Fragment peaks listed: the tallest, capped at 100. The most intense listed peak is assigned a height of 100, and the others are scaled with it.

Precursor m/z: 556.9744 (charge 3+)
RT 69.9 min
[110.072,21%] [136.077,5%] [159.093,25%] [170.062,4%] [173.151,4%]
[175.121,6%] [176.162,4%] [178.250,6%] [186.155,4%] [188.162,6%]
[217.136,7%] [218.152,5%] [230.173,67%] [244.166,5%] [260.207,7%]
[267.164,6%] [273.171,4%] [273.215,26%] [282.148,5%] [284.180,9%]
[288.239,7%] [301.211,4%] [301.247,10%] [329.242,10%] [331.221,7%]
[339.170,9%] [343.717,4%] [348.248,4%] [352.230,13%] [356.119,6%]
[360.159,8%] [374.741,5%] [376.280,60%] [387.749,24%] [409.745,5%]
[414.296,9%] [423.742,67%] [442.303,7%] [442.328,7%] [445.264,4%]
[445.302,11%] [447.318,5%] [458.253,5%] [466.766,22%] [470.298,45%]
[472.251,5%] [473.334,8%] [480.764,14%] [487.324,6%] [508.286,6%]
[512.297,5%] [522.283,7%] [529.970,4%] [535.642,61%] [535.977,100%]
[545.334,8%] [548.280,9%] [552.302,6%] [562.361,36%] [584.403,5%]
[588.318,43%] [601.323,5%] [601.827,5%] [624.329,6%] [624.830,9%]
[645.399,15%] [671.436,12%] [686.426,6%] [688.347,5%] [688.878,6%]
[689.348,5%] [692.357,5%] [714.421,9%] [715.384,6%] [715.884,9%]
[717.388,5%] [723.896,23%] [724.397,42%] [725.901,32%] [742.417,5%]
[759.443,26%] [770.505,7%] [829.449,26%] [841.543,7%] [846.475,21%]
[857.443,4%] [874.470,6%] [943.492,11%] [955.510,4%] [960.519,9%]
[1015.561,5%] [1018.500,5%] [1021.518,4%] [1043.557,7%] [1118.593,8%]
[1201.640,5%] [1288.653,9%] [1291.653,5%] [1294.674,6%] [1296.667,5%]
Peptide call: [+229.1629]-TRPFDNM[+15.9949]WK[+229.1629] (firm)
Elemental formula: C70[13C]8H119N17[15N]2O19S | Calculated monoisotopic mass: 1667.8859 Da | Precursor mass error: +9.2 ppm | Explained intensity: 51% | Bond coverage: 6 of 8 | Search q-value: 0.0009 | Neutral mass: 1667.901 Da | Order not fixed by the main ion series: P3-D5
Peaks accounted for:
ion	m/z
p-CH4SO+++ isotope	535.977
tag ion	230.173
b5++	423.742
p-CH4SO+++	535.642
y1	376.280
b2-NH3	470.298
y2	562.361
b5-NH3	829.449
y4-CH4SO	759.443
immonium W	159.093
b5	846.475
y3-CH4SO	645.399
b6++	480.764
b6-NH3	943.492
b3-NH3++	284.180
b6	960.519
b4-NH3	714.421
y2-NH3	545.334
internal PFD	360.159
y7-CH4SO	1118.593
b1	331.221
b7-CH4SO	1043.557
b2	487.324
y5-CH4SO	874.470
b2++	244.166
b6-NH3++	472.251
y2-NH3++	273.171

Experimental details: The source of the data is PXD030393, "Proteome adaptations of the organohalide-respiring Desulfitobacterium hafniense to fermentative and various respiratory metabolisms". The sample derives from Desulfitobacterium hafniense DCB-2. Sample conditions: strain: DCB-2; material: cells; extract: OFF-Gel peptide fraction; fraction: 12. The digest was prepared with trypsin. Fragmentation was carried out by HCD, with Orbitrap Fusion Lumos as the instrument.